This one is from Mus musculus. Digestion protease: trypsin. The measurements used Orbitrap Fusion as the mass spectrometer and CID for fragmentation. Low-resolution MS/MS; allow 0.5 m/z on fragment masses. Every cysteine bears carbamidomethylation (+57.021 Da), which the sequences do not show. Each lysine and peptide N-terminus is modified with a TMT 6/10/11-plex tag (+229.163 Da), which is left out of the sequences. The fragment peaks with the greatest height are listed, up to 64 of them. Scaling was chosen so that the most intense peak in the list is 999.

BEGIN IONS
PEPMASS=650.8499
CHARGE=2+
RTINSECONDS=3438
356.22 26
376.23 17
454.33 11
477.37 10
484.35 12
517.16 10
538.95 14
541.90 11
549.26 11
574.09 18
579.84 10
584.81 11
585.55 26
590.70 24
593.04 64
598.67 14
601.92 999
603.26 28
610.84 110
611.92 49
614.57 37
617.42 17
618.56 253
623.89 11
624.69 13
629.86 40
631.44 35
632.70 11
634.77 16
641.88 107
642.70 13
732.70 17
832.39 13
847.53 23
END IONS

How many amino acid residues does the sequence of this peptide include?
7 residues long.

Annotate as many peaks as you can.
* 847.53 = y5
* 356.22 = b2-98
* 484.35 = b3-98
* 601.92 = prec-98(2+)
* 641.88 = prec-18(2+)

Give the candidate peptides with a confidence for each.
GS(ph)QELTK
Reliability: 0.95
Other possibilities: none found

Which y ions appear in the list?
y5.